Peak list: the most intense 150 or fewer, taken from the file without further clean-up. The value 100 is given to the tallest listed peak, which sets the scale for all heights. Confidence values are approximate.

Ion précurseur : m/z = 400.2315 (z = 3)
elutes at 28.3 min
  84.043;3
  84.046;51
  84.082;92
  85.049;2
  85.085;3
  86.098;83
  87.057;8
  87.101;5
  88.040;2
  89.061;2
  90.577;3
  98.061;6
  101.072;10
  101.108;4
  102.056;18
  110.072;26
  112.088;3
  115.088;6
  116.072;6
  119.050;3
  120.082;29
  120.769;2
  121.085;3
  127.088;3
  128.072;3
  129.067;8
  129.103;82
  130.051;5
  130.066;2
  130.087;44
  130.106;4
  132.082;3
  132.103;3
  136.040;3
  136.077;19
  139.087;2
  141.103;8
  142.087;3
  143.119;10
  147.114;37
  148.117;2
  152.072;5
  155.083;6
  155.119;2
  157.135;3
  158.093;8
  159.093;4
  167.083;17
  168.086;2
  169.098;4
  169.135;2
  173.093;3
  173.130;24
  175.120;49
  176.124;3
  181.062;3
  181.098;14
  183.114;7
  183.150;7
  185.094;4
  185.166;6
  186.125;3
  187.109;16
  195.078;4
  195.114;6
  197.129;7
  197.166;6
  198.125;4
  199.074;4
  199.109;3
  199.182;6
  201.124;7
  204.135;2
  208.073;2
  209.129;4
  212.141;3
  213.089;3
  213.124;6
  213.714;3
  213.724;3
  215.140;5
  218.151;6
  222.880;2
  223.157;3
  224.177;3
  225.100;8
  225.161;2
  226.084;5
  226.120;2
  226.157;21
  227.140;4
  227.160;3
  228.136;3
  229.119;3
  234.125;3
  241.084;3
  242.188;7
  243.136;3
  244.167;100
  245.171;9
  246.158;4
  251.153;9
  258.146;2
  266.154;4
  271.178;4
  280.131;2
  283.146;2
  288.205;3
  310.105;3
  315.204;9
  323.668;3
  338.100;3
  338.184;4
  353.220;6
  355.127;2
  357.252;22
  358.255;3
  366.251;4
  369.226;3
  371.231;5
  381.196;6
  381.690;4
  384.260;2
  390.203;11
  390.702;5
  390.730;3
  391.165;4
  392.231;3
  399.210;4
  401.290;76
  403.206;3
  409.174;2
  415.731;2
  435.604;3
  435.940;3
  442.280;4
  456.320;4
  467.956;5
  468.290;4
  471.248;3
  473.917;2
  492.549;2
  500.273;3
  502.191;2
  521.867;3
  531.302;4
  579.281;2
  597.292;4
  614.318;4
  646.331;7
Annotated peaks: 147.11: y1 +K, 244.17: y2 +P, 357.25: y3 +I, 456.32: y4 +V, 242.19: b2 +KL, 371.23: b3 +E, 500.27: b4 +E, 614.32: b5 +N, 129.10: y1-H2O, 130.09: y1-NH3, 226.16: y2-H2O, 227.14: y2-NH3, 224.18: b2-H2O, 225.16: b2-NH3, 353.22: b3-H2O, 597.29: b5-NH3, 101.11: a1, 84.05: imm(E-H2O), 84.08: imm(K-NH3), 86.10: imm(L/I), 87.06: imm(N), 102.06: imm(E), 85.05: imm(E-H2O) 13C, 85.09: imm(K-NH3) 13C, 87.10: imm(L/I) 13C, 148.12: y1 13C, 227.16: y2-H2O 13C, 245.17: y2 13C, 358.26: y3 13C
Peptide call: KLEENEVIPK 99%
Theoretical neutral mass: 1197.6605 Da
Precursor error: +10.1 ppm
Matched intensity: 47%
Bonds covered: 8 of 9
Residues the ladder does not order: K1-L2

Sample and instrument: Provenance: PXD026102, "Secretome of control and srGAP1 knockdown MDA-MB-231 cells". Sample species: Homo sapiens. Experimental condition: strain: MDA-MB-231; material: conditioned medium (secretome); health: breast cancer; time: 48 h conditioning. Protein cleavage by trypsin. Which instrument? Q Exactive HF.